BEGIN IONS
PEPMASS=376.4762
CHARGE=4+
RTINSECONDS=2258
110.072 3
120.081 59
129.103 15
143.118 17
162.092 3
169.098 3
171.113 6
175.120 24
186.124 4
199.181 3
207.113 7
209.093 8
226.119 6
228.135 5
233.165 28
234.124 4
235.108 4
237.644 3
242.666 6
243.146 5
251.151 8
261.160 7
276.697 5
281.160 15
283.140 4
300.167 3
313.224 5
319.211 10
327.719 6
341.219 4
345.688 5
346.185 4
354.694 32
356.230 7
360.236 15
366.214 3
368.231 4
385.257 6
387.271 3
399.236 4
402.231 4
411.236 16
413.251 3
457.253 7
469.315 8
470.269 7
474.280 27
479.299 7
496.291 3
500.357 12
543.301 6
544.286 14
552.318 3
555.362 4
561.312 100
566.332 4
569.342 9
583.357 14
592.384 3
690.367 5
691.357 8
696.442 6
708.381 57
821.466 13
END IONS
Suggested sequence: VNKGLGILFSNGKR
How sure: confident, 99%
Elemental formula: C67H115N21O18
Precursor error: +1.9 ppm
Matched intensity: 76%
Backbone bonds with an ion: 9 of 13
From protein: Cytochrome P450 2C18 (CYP2C18, P33260)
Organism: Homo sapiens
Precursor neutral mass: 1501.876 Da
Residues the ladder does not order: V1-G4, G12-K13
Assigned peaks: 120.081 -> imm. F; 143.118 -> int. GL-CO; 171.113 -> int. GL; 175.120 -> y1; 186.124 -> a2; 207.113 -> int. FS-CO; 228.135 -> int. GLG; 233.165 -> int. LF-CO; 235.108 -> int. FS; 237.644 -> y4 2+; 243.146 -> int. NK; 261.160 -> int. LF; 281.160 -> y5 2+; 300.167 -> int. NKG; 341.219 -> int. GLGI; 345.688 -> y6-H2O 2+; 346.185 -> y6-NH3 2+; 354.694 -> y6 2+; 356.230 -> int. KGLG; 360.236 -> y3; 399.236 -> b4; 402.231 -> y7-H2O 2+; 411.236 -> y7 2+; 413.251 -> int. NKGL; 457.253 -> y4-NH3; 474.280 -> y4; 496.291 -> y9 2+; 543.301 -> y5-H2O; 544.286 -> y5-NH3; 552.318 -> b6-NH3; 561.312 -> y5; 569.342 -> b6; 690.367 -> y6-H2O; 691.357 -> y6-NH3; 708.381 -> y6; 821.466 -> y7

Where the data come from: In terms of species, the sample is from Homo sapiens. Peptides were produced with trypsin as the protease. Fragmentation method: HCD.